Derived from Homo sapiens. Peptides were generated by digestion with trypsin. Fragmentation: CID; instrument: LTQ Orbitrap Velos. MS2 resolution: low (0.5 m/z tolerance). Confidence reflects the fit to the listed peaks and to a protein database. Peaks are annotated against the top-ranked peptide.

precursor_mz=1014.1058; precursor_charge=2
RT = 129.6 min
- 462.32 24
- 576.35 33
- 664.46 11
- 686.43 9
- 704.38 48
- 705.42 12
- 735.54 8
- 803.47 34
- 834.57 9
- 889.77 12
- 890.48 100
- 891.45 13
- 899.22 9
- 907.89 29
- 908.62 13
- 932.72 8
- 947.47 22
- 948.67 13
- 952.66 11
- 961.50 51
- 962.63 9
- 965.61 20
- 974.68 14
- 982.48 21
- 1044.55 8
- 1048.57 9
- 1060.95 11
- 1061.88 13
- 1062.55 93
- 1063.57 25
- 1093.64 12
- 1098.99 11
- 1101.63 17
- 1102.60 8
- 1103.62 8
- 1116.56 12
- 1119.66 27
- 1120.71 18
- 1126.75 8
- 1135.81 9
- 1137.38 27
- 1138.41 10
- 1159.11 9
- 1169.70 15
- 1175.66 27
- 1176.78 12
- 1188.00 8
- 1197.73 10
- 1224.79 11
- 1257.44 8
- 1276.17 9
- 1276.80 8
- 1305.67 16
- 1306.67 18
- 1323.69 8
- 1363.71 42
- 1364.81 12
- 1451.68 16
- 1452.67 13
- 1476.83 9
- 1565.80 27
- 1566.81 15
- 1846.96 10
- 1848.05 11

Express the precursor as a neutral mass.
It is 2026.197 Da, since (m/z − 1.00728) × 2 gives that value.

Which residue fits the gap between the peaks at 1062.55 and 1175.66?
Delta = 113.11; match: leucine or isoleucine (L/I) (residue mass 113.08).

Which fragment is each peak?
462.32 (y4), 576.35 (y5 +N), 704.38 (y6 +Q), 803.47 (y7 +V), 890.48 (y8 +S), 961.50 (y9 +A), 1062.55 (y10 +T), 1175.66 (y11 +I), 1276.80 (y12 +T), 1363.71 (y13 +S), 1476.83 (y14 +I), 664.46 (b6), 965.61 (b9 +STI), 1224.79 (b12 +TAS), 1323.69 (b13 +V), 1451.68 (b14 +Q), 1565.80 (b15 +N), 1846.96 (b18 +PAL), 686.43 (y6-H2O), 1044.55 (y10-H2O), 834.57 (b8-H2O), 947.47 (b9-H2O), 1048.57 (b10-H2O), 1119.66 (b11-H2O), 1305.67 (b13-H2O), 1306.67 (b13-NH3), 705.42 (y6 M+1), 891.45 (y8 M+1), 962.63 (y9 M+1), 1063.57 (y10 M+1), 1120.71 (b11-H2O M+1), 1176.78 (y11 M+1), 1364.81 (y13 M+1), 1452.67 (b14 M+1), 1566.81 (b15 M+1), 1848.05 (b18 M+1)

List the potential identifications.
VLPQLISTITASVQNPALR[Label:13C(6)] (99%)

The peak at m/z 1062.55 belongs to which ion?
The peak at m/z 1062.55 comes from y10, that is, the last 10 residues (TASVQNPALR), charge 1+.

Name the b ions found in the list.
b6, b9, b12, b13, b14, b15 and b18.

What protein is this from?
Stalled ribosome sensor GCN1 (GCN1, Q92616), residues 738 to 756.

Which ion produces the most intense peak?
The peak at m/z 890.48 comes from y8, that is, the last 8 residues (SVQNPALR), charge 1+.